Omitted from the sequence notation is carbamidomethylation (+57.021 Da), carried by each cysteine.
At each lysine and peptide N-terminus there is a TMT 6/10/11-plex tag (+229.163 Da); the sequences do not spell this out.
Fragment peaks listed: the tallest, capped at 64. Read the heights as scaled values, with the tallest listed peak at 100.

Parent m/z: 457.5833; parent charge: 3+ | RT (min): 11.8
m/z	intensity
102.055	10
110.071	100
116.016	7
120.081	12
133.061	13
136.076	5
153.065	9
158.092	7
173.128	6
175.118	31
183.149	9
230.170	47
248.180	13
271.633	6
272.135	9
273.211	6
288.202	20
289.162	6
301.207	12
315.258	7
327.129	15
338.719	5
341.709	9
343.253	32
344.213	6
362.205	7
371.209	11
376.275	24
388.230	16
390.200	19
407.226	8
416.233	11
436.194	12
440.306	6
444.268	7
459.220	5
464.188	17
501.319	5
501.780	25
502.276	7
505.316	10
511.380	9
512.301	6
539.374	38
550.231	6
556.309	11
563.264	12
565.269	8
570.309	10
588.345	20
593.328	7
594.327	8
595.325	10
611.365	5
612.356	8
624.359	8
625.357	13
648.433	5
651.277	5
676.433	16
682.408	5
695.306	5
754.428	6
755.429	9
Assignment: IPVHPNDHVN
Estimated probability: 99%
PTMs: only the fixed ones | Elemental formula: C58[13C]4H96N17[15N]O17 | Precursor mass error: -1.8 ppm | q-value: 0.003 | Precursor neutral mass: 1369.728 Da | Stretches of unproven order: P5-N6
Peak identities: 133.061 -> y1, 695.306 -> y6, 343.253 -> b1, 440.306 -> b2, 539.374 -> b3, 676.433 -> b4, 338.719 -> b4 2+, 444.268 -> b6 2+, 501.780 -> b7 2+, 570.309 -> b8 2+, 315.258 -> a1, 511.380 -> a3, 648.433 -> a4, 327.129 -> int(PND), 464.188 -> int(HPND), 110.071 -> imm. H, 230.170 -> tag ion

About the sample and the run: Sample: Qipengyuania flava. Conditions of this sample: strain: 21-3; genome: CP032228; material: cells; genotype: wild type; medium: 2216E marine broth in artificial seawater. Protease used: trypsin. MS instrument: Q Exactive Plus | fragmentation: HCD.